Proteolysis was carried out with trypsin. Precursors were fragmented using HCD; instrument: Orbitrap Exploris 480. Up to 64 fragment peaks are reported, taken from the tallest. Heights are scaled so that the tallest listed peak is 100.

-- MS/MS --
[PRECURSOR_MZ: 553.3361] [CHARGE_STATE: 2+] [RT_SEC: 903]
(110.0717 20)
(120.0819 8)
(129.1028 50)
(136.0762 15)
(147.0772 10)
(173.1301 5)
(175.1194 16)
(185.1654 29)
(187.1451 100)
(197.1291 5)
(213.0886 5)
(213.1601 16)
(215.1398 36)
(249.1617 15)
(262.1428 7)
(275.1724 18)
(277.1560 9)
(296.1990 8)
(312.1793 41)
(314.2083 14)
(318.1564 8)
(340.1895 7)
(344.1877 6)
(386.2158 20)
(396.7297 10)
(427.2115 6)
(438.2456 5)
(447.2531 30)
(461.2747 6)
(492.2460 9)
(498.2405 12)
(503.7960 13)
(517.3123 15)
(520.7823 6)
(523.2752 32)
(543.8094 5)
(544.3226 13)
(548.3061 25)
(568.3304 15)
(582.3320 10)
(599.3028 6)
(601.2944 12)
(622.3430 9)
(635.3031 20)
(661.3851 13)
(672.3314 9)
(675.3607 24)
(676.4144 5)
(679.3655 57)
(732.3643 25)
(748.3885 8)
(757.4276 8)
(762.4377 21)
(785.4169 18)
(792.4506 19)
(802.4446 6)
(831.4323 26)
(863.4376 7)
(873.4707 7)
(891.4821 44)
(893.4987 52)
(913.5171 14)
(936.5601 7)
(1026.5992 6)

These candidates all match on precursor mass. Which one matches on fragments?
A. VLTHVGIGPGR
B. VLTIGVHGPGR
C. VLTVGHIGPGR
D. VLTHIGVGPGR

Candidate B. Looking at matched b and y ions, we get 9 for A, 14 for B, 9 for C and 9 for D.

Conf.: very likely
Annotation:
y1+: 175.1194
y4+: 386.2158
y5+: 523.2752
y5++: 262.1428
y6+: 622.3430
y7+: 679.3655
y7++: 340.1895
y8+: 792.4506
y8++: 396.7297
y9+: 893.4987
y9++: 447.2531
y10++: 503.7960
b2+: 213.1601
b3+: 314.2083
y9-H2O++: 438.2456
b3-H2O+: 296.1990
a2+: 185.1654
prec-H2O++: 544.3226
imm(H): 110.0717
Apparently also in the isolation window: SLREDALKLHADHR, 3+, precursor 554.30. Ions: y2+ 312.1793, y4+ 498.2405, b5+ 601.2944, y5+ 635.3031, b6+ 672.3314, y6+ 748.3885, b7+ 785.4169, b8+ 913.5171, b9+ 1026.5992